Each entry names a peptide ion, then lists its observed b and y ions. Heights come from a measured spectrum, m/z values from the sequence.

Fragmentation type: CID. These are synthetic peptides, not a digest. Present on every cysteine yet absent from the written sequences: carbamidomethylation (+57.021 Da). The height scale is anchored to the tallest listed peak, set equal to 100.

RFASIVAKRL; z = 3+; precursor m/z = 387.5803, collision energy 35
208.653 1 y3^2
231.627 6 b4^2
244.171 11 y4^2
288.203 5 y2
293.705 33 y5^2
337.703 3 b6^2
350.247 100 y6^2
373.221 1 b7^2
375.214 4 b3
416.298 25 y3
462.246 28 b4
487.335 75 y4
502.816 2 y9^2
515.319 1 b9^2
575.330 64 b5
586.404 25 y5
674.398 8 b6

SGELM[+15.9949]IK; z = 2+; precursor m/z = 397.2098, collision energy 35
145.061 35 b2
147.113 14 y1
260.197 19 y2
260.662 6 y4^2
274.103 35 b3
325.183 9 y5^2
353.694 10 y6^2
407.232 34 y3
520.316 100 y4
534.223 12 b5
647.307 18 b6
649.359 73 y5
706.380 20 y6

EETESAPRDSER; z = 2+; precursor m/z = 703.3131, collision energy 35
259.092 6 b2
391.194 72 y3
450.707 6 b8^2
459.225 59 y8^2
489.183 6 b4
506.221 6 y4
523.747 6 y9^2
551.736 6 b10^2
574.271 91 y10^2
616.257 9 b11^2
638.792 59 y11^2
647.252 9 b6
662.322 12 y5
744.305 9 b7
759.374 6 y6
900.406 28 b8
917.444 12 y8
1015.433 100 b9
1231.507 41 b11

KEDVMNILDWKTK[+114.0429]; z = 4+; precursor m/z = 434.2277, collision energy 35
129.576 1 b2^2
187.090 6 b3^2
245.653 3 y3^2
258.145 2 b2
261.156 5 y1
264.473 1 y5^3
302.144 32 b5^2
338.692 26 y4^2
339.862 12 y7^3
359.165 19 b6^2
362.203 7 y2
373.172 5 b3
377.877 38 y8^3
396.206 100 y5^2
415.707 53 b7^2
421.557 14 y9^3
452.748 95 y6^2
454.580 7 y10^3
458.236 5 b11^3
472.240 66 b4
490.298 16 y3
491.918 4 b12^3
492.922 2 y11^3
509.290 40 y7^2
529.763 5 b9^2
566.311 54 y8^2
603.281 17 b5
622.803 3 b10^2
631.832 3 y9^2
676.378 14 y4
686.850 2 b11^2
717.324 31 b6
791.405 7 y5
830.408 8 b7
904.489 5 y6

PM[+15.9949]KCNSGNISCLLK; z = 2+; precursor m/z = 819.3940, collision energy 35
373.281 20 y3
533.312 20 y4
620.344 70 y5
633.257 20 b11^2
647.264 20 b5
689.799 20 b12^2
697.350 70 y12^2
733.428 20 y6
734.296 30 b6
746.341 30 b13^2
770.868 40 y13^2
791.317 30 b7
847.471 10 y7
904.492 40 y8
905.360 30 b8
991.524 50 y9
1018.444 30 b9
1105.567 60 y10
1265.598 100 y11
1378.591 10 b12
1393.693 50 y12

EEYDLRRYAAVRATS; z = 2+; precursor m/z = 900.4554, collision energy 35
434.236 1 y4
497.775 7 y9^2
533.304 1 y5
537.183 1 b4
575.826 2 y10^2
604.341 4 y6
632.368 100 y11^2
650.267 3 b5
675.378 3 y7
683.841 2 b11^2
689.881 7 y12^2
761.892 59 b12^2
771.413 48 y13^2
797.410 19 b13^2
806.368 9 b6
835.934 60 y14^2
838.442 41 y8
847.934 31 b14^2
962.469 4 b7
994.543 10 y9

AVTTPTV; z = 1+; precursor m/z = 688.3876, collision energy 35
219.134 3 y2
316.187 100 y3
373.208 8 b4
417.234 13 y4
470.261 6 b5
518.282 14 y5
571.309 30 b6
617.350 1 y6

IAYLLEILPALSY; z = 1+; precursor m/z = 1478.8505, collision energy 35
461.276 4 b4
574.360 9 b5
663.371 27 y6
703.403 37 b6
776.455 14 y7
816.487 84 b7
905.498 5 y8
929.571 100 b8
1097.661 95 b10
1210.745 73 b11
1297.777 48 b12
1365.766 11 y12

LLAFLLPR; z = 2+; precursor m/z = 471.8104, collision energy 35
175.119 1 y1
227.175 37 b2
272.172 19 y2
298.213 16 b3
358.726 5 y6^2
385.256 33 y3
415.268 2 y7^2
445.281 16 b4
498.340 33 y4
558.365 24 b5
645.408 34 y5
671.449 15 b6
716.445 100 y6
829.529 2 y7

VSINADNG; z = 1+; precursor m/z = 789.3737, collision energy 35
300.192 2 b3
305.109 6 y3
376.146 11 y4
414.235 34 b4
485.272 45 b5
490.189 48 y5
600.299 100 b6
603.273 54 y6
690.305 5 y7
714.342 1 b7

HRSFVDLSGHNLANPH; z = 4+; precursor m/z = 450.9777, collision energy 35
156.077 7 y1
191.103 2 b3^2
253.130 15 y2
264.638 6 b4^2
294.167 1 b2
314.172 20 b5^2
314.831 1 b8^3
316.155 2 y9^3
333.172 3 y6^2
353.849 2 y10^3
367.172 4 y3
371.685 47 b6^2
379.525 33 b10^3
381.199 1 b3
392.191 1 y11^3
401.701 5 y7^2
417.539 100 b11^3
425.214 1 y12^3
428.227 12 b7^2
430.212 9 y8^2
438.210 27 y4
455.234 3 b12^3
471.743 5 b8^2
473.728 22 y9^2
478.913 5 b13^3
500.254 14 b9^2
516.927 12 b14^3
528.268 8 b4
530.270 20 y10^2
549.278 2 b15^3
551.294 14 y5
555.281 15 y15^3
568.783 27 b10^2
587.784 32 y11^2
625.805 11 b11^2
627.336 7 b5
637.318 2 y12^2
665.337 13 y6
682.347 4 b12^2
710.852 1 y13^2
717.865 5 b13^2
742.363 4 b6
774.887 19 b14^2
999.501 2 b9

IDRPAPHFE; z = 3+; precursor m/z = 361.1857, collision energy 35
148.060 77 y1
229.118 3 b2
265.124 2 y4^2
277.158 10 b5^2
295.129 8 y2
349.169 3 y6^2
385.219 2 b3
394.214 13 b7^2
427.219 21 y7^2
432.188 2 y3
467.748 7 b8^2
484.733 100 y8^2
529.241 11 y4